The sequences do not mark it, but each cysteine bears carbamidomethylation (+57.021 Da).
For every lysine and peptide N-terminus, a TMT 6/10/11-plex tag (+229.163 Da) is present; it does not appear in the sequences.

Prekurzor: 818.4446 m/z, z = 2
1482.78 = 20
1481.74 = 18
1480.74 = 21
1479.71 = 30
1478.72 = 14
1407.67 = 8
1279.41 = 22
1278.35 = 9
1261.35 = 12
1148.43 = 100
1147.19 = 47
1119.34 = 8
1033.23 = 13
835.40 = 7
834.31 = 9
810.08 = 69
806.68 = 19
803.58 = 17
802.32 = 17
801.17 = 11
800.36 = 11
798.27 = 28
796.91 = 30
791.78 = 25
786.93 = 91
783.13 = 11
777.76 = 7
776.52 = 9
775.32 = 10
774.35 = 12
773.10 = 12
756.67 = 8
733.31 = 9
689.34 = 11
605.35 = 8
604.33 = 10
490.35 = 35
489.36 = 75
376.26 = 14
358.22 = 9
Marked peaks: 376.26 = y1 +K; 489.36 = y2 +L; 604.33 = y3 +D; 733.31 = y4 +E; 358.22 = b1 +Q; 689.34 = b4 +CGN; 802.32 = b5 +L
Leading candidate: QCGNLTEDLK - near certain
Modifications: only the fixed ones | Elemental formula: C63[13C]8H120N16[15N]2O23S | Explained intensity: 16% | Cleavages seen: 7 of 9 | Protein: Kinesin-like protein KIF11 (KIF11, P52732) | Protein positions: 703-712 | Organism: Homo sapiens | Observed mass: 1634.875 Da | Residues whose order the peaks leave open: C2-N4

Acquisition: The sample was taken from Homo sapiens. The proteins had been digested by trypsin. Acquisition details: instrument Orbitrap Fusion, fragmentation CID. Expect fragment mass errors of up to 0.5 m/z.